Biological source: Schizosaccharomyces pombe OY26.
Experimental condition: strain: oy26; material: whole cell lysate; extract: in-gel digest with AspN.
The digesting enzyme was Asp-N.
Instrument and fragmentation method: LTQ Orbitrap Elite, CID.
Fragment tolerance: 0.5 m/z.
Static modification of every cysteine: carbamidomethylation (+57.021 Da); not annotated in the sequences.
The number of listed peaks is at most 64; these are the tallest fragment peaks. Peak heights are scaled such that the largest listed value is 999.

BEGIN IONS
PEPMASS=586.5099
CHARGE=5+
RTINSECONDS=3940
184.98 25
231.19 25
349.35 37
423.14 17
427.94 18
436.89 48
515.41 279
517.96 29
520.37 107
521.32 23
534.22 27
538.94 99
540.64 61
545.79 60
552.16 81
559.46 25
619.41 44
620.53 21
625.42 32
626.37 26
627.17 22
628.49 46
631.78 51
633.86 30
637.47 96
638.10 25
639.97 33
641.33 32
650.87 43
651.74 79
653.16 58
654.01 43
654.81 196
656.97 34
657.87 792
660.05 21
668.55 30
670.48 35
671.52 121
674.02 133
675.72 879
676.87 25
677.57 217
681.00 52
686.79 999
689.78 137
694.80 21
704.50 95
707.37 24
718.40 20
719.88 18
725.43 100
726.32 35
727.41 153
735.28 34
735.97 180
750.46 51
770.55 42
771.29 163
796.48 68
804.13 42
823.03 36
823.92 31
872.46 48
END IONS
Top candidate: DDAPRAVFPSIVGRPRHHGIMVGMGQK
Match confidence: firm, 99%
Modifications: none | Precursor mass error: +0.3 ppm | Share of listed intensity explained: 41% | Bond coverage: 8 of 26 | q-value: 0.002 | Species: Schizosaccharomyces pombe | Measured neutral mass: 2927.513 Da | Order not fixed by the main ion series: A3-V7, P9-P15, R16-G19, G23-K27
Interpreted peaks:
  231.19 b2
  520.37 y5
  521.32 y5 iso1
  619.41 y6
  620.53 y6 iso1
  675.72 y12^2
  686.79 y19^3
  689.78 b19^3
  707.37 b7-H2O
  725.43 b7
  726.32 b7 iso1
  727.41 b20^3
  750.46 y7
  872.46 b8